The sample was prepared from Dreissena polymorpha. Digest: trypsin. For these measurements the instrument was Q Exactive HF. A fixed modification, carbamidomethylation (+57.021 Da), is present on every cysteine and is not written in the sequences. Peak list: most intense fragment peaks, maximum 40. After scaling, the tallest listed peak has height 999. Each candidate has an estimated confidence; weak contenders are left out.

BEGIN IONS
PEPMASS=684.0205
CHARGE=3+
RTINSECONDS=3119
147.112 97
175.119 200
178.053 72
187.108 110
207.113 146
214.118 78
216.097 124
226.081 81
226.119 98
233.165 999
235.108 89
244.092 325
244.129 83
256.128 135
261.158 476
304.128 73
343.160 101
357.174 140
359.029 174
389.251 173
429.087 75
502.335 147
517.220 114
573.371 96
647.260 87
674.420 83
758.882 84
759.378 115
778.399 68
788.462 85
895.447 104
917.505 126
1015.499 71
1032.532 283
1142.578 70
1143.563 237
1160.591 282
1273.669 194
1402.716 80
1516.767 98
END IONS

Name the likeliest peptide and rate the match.
1. LFSSVNEIQDENTALKNK (99%)

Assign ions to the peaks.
{"y1": 147.112, "int(SV)": 187.108, "int(FS-28)": 207.113, "int(VN)": 214.118, "int(NT)": 216.097, "int(NE-18)": 226.081, "a2": 233.165, "int(FS)": 235.108, "int(NE)": 244.092, "y2-17": 244.129, "b2": 261.158, "int(VNE)": 343.160, "int(NEI)": 357.174, "y3": 389.251, "y4": 502.335, "y5": 573.371, "y6": 674.420, "y13^2": 758.882, "y13^2 isotope": 759.378, "y7": 788.462, "b16^2": 895.447, "y8": 917.505, "y9-17": 1015.499, "y9": 1032.532, "y10-18": 1142.578, "y10-17": 1143.563, "y10": 1160.591, "y11": 1273.669, "y12": 1402.716, "y13": 1516.767}

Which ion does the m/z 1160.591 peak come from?
The signal at m/z 1160.591 corresponds to y10, namely the last 10 residues (QDENTALKNK), charge 1+.

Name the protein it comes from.
Uncharacterized protein (DPMN_184286, A0A9D4DIW3), residues 105 to 122.